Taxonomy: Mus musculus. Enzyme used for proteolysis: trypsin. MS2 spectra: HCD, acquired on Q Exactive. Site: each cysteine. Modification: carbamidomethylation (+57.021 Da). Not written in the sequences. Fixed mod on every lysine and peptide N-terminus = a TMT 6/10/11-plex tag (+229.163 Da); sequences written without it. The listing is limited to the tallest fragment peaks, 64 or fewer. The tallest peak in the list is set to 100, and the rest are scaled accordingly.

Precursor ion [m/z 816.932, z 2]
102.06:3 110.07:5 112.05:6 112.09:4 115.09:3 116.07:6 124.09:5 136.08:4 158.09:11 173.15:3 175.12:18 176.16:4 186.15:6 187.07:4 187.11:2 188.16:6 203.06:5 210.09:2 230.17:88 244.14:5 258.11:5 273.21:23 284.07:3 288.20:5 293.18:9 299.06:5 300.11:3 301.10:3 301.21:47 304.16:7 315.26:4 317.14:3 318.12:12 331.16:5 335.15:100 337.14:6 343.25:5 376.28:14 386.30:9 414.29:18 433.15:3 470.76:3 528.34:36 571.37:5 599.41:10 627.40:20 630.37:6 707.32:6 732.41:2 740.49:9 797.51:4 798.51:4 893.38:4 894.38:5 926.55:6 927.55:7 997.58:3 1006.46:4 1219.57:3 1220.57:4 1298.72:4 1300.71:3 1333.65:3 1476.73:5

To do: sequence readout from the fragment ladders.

Given a precursor m/z of 816.932 and a charge of 2+, the neutral mass equals 1631.849 Da.

Stepping through the y ions from the C-terminus, beginning from water plus a proton (19.018):
y1 175.12: +156.10 = R
y2 335.15: +160.03 = C(+57.02)
y ion 707.32: +372.17 = possibly W + W
y ion 893.38: +186.06 = maybe W, or A + D, or E + G; order not shown
y ion 1006.46: +113.08 = L/I
y ion 1219.57: +213.11 = maybe G + R, or N + V; order not shown
From the final y ion to the full peptide (MH+): 413.29 = maybe A + L/I, after taking off the terminal +229.16; order not shown

b fragments, read from the N-terminus, starting with one proton (1.007):
b1 301.21: +300.20 = A with the terminal +229.16
b2 414.29: +113.08 = L/I
b3 528.34: +114.05 = N
b4 627.40: +99.06 = V
b5 740.49: +113.09 = L/I
b6 797.51: +57.02 = G
b7 926.55: +129.04 = E
b8 997.58: +71.03 = A
b ion 1298.72: +301.14 = a gap, left open
Delta mass, final b ion to full peptide (MH+ minus water): 316.13 = maybe C(+57.02) + R; order not shown

Reading, N- to C-terminus: ALNVLGEA<gap 301.14>CR (unresolved stretches are given as masses). L stands for leucine or isoleucine, which have the same mass.

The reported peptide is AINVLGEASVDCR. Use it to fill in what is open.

301.14 Da is SVD, whose residues add up to 301.127.
The peptide's calculated mass is 1631.850 Da.

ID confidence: secure, 99%
Peaks accounted for: 102.06 [imm E], 112.09 [imm R-NH3], 158.09 [y1-NH3+], 175.12 [y1+], 187.07 [int(GE)], 187.11 [int(SV)], 230.17 [intact tag], 258.11 [int(GEA)], 273.21 [a1+], 301.21 [b1+], 317.14 [y2-H2O+], 318.12 [y2-NH3+], 335.15 [y2+], 386.30 [a2+], 414.29 [b2+], 433.15 [y3-NH3+], 528.34 [b3+], 599.41 [a4+], 627.40 [b4+], 707.32 [y6+], 740.49 [b5+], 797.51 [b6+], 798.51 [b6+ isotope], 893.38 [y8+], 894.38 [y8+ isotope], 926.55 [b7+], 927.55 [b7+ isotope], 997.58 [b8+], 1006.46 [y9+], 1219.57 [y11+], 1220.57 [y11+ isotope], 1298.72 [b11+]